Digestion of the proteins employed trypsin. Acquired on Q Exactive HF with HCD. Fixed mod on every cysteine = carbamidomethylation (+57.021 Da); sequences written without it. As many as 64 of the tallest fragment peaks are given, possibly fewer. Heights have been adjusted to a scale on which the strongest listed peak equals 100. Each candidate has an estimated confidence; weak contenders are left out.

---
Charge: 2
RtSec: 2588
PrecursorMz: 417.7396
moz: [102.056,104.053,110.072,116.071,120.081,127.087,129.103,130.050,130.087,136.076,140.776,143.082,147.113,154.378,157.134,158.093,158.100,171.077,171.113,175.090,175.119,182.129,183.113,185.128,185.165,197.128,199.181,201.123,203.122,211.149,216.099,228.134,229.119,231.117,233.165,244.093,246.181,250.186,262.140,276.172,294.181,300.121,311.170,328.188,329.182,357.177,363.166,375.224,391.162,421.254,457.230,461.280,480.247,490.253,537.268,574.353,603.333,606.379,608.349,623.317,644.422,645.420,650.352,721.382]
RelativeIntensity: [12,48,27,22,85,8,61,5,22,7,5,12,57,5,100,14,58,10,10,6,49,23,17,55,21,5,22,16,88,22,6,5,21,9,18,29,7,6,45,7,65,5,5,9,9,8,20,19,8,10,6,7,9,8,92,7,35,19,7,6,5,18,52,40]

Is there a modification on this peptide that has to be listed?
No reportable modification.

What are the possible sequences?
1) LAIGGEFK | very high, 99%

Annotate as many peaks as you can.
102.056 -> E immonium; 120.081 -> F immonium; 129.103 -> y1-18; 130.087 -> y1-17; 147.113 -> y1; 157.134 -> a2; 185.128 -> b2; 228.134 -> internal IGG; 244.093 -> internal GGE; 276.172 -> y2-18; 294.181 -> y2; 357.177 -> internal IGGE; 391.162 -> internal GGEF; 480.247 -> y4; 537.268 -> y5; 650.352 -> y6; 721.382 -> y7

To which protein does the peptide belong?
Importin subunit beta-1 (KPNB1, Q14974), residues 722 to 729.

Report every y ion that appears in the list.
y1, y2, y4, y5, y6 and y7.